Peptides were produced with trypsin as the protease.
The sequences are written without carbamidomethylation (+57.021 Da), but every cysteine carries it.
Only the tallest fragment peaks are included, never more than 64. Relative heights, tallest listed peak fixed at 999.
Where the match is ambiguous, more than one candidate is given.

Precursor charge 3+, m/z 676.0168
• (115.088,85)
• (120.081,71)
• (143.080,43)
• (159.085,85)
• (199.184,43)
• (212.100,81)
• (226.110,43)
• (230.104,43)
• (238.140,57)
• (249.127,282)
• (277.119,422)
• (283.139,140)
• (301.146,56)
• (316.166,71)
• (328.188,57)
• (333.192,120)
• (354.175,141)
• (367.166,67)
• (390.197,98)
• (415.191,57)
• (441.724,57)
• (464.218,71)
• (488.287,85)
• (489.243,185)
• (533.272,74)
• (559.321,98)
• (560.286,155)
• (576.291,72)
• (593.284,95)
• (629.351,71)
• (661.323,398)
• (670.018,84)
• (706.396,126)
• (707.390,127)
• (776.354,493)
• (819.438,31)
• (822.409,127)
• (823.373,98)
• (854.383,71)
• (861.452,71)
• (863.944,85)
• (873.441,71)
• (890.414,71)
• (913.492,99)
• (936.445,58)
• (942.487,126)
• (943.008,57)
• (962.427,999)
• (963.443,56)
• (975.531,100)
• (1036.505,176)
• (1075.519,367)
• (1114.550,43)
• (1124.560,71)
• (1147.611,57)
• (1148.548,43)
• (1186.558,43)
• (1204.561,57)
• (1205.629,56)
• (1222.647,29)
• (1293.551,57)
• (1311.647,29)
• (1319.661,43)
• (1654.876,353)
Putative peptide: AAGTAPSGAHTEPWTFVVVK, 0.90
Mods: none | Calculated monoisotopic mass: 2025.0320 Da | Precursor neutral mass: 2025.029 Da
Fragment ions:
• (115.088,85) [a2]
• (120.081,71) [F immonium]
• (143.080,43) [b2]
• (159.085,85) [unassigned]
• (199.184,43) [unassigned]
• (212.100,81) [unassigned]
• (226.110,43) [unassigned]
• (230.104,43) [unassigned]
• (238.140,57) [unassigned]
• (249.127,282) [unassigned]
• (277.119,422) [unassigned]
• (283.139,140) [b4-H2O]
• (301.146,56) [b4]
• (316.166,71) [unassigned]
• (328.188,57) [unassigned]
• (333.192,120) [unassigned]
• (354.175,141) [b5-H2O]
• (367.166,67) [unassigned]
• (390.197,98) [unassigned]
• (415.191,57) [unassigned]
• (441.724,57) [unassigned]
• (464.218,71) [unassigned]
• (488.287,85) [y8²⁺]
• (489.243,185) [unassigned]
• (533.272,74) [unassigned]
• (559.321,98) [unassigned]
• (560.286,155) [unassigned]
• (576.291,72) [unassigned]
• (593.284,95) [unassigned]
• (629.351,71) [unassigned]
• (661.323,398) [unassigned]
• (670.018,84) [prec-H2O³⁺]
• (706.396,126) [unassigned]
• (707.390,127) [y12²⁺]
• (776.354,493) [unassigned]
• (819.438,31) [y15-NH3²⁺]
• (822.409,127) [unassigned]
• (823.373,98) [unassigned]
• (854.383,71) [unassigned]
• (861.452,71) [unassigned]
• (863.944,85) [unassigned]
• (873.441,71) [unassigned]
• (890.414,71) [unassigned]
• (913.492,99) [unassigned]
• (936.445,58) [unassigned]
• (942.487,126) [y18²⁺]
• (943.008,57) [unassigned]
• (962.427,999) [unassigned]
• (963.443,56) [unassigned]
• (975.531,100) [y8]
• (1036.505,176) [unassigned]
• (1075.519,367) [unassigned]
• (1114.550,43) [unassigned]
• (1124.560,71) [unassigned]
• (1147.611,57) [unassigned]
• (1148.548,43) [b13]
• (1186.558,43) [unassigned]
• (1204.561,57) [unassigned]
• (1205.629,56) [y10]
• (1222.647,29) [unassigned]
• (1293.551,57) [unassigned]
• (1311.647,29) [unassigned]
• (1319.661,43) [unassigned]
• (1654.876,353) [y15]